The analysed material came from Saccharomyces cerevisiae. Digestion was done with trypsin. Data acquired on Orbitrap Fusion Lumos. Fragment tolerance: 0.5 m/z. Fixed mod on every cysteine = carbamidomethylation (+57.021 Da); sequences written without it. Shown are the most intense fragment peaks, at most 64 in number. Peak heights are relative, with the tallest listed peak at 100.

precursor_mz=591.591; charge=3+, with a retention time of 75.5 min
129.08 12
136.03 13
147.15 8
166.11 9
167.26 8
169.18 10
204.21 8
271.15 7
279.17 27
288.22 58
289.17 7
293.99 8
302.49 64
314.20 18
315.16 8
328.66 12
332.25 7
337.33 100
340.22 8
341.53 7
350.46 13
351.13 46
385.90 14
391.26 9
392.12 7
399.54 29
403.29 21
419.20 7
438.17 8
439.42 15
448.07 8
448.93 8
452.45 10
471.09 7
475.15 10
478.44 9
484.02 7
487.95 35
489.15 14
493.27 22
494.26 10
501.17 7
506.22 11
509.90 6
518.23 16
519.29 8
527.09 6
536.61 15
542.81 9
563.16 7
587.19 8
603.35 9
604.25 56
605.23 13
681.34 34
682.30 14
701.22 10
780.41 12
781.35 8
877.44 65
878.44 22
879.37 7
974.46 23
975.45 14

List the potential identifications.
NRS(ph)PS(ph)PPPVYDAQGK
Match probability: 0.99
Could also be: none

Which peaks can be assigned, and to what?
129.08 [y1-H2O]; 136.03 [imm. Y]; 147.15 [y1]; 204.21 [y2]; 271.15 [b2]; 302.49 [b5-H3PO4^2]; 314.20 [y3-H2O]; 332.25 [y3]; 340.22 [b3-H3PO4]; 351.13 [b6-H3PO4^2]; 403.29 [y4]; 438.17 [b3]; 439.42 [y8^2]; 487.95 [y9^2]; 501.17 [y5-NH3]; 518.23 [y5]; 536.61 [y10^2]; 604.25 [b5-H3PO4]; 605.23 [b5-H3PO4 isotope]; 681.34 [y6]; 682.30 [y6 isotope]; 701.22 [b6-H3PO4]; 780.41 [y7]; 781.35 [y7 isotope]; 877.44 [y8]; 878.44 [y8 isotope]; 974.46 [y9]; 975.45 [y9 isotope]

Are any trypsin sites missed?
Yes, 1; the enzyme did not cut after R2.

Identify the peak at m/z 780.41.
The ion observed at m/z 780.41 is y7. It represents the last 7 residues (VYDAQGK), charge 1+.

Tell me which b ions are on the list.
b2 and b3.